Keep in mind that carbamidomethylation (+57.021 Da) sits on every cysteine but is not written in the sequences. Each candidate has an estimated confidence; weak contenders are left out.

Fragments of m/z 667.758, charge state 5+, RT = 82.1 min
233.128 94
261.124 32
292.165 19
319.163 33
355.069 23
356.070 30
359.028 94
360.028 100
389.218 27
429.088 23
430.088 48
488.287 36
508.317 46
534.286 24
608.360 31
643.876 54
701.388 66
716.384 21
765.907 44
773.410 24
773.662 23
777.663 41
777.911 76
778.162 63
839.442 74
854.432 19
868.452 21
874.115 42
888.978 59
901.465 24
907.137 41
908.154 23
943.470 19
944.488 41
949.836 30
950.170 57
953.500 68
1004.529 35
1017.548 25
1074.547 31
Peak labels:
y3 +DGK 319.163
y5 +SK 534.286
y9++ 508.317
y11++ +AE 608.360
y12++ +A 643.876
y13++ +D 701.388
y14++ +E 765.907
y15++ +F 839.442
y16++ +V 888.978
y17++ +E 953.500
y18++ +K 1017.548
y19+++ +L 716.384
y23+++ 874.115
y24+++ +V 907.137
y25+++ +K 949.836
b23+++ 901.465
y17-H2O++ 944.488
int. PY-CO 233.128
int. PY 261.124
int. YK 292.165
int. PYK 389.218
int. PYKV 488.287
y25+++ isotope 950.170
Peptide: NLPYKVTQDELKEVFEDAAEIRLVSKDGK
Probability: 99%
Close rivals: none
Share of listed intensity explained: 59%
Protein: Nucleolin (NCL, P19338)
Protein's organism: Homo sapiens
Measured neutral mass: 3333.754 Da
Stretches of unproven order: N1-Y4, T7-E10, A19-E20, I21-L23, S25-K26, D27-K29

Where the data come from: Sample from Homo sapiens. Recorded for this sample: clinical group: rheumatoid arthritis; material: CD14+ monocytes; method: LC-MS/MS Q Exactive. Cleavage enzyme: trypsin. Spectra were acquired by HCD fragmentation.